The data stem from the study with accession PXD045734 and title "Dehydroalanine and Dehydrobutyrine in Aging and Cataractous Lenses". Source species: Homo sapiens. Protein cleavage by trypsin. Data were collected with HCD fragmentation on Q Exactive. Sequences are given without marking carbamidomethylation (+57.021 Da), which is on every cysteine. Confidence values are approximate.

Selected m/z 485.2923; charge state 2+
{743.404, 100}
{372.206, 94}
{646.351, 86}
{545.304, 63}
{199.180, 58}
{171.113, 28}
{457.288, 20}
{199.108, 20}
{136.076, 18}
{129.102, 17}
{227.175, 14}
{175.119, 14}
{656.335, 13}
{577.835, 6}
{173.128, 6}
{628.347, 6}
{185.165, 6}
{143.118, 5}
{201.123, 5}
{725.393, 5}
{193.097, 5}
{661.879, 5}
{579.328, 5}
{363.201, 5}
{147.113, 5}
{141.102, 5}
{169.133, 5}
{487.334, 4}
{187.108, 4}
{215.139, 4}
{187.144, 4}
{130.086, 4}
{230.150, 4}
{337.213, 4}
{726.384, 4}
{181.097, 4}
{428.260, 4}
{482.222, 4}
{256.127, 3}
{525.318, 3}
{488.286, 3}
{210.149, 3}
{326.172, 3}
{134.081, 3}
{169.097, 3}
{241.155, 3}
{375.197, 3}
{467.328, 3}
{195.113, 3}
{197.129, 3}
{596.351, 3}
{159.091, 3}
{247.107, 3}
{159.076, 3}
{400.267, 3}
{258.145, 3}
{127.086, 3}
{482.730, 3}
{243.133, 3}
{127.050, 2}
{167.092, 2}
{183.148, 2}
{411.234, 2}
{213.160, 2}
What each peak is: 375.197 (y3 +RAE), 488.286 (y4 +I), 545.304 (y5 +G), 646.351 (y6 +T), 743.404 (y7 +P), 372.206 (y7++), 227.175 (b2 +LL), 628.347 (y6-H2O), 725.393 (y7-H2O), 726.384 (y7-NH3), 363.201 (y7-H2O++), 199.180 (a2), 143.118 (internal GI-CO), 159.076 (internal TG), 171.113 (internal GI), 181.097 (internal PT-H2O), 199.108 (internal PT), 256.127 (internal PTG), 428.260 (internal TGIR), 525.318 (internal PTGIR), 596.351 (internal PTGIRA)
Ranking:
#1 LLPTGIRAE (very high)
Calculated monoisotopic mass: 968.5655 Da | Precursor error: +4.7 ppm | Matched intensity: 70% | Bond coverage: 5 of 8 | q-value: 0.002 | From protein: Lactase-like protein (LCTL, Q6UWM7) | Location: 117-125 | Organism: Homo sapiens | Measured neutral mass: 968.570 Da | Residues whose order the peaks leave open: R7-E9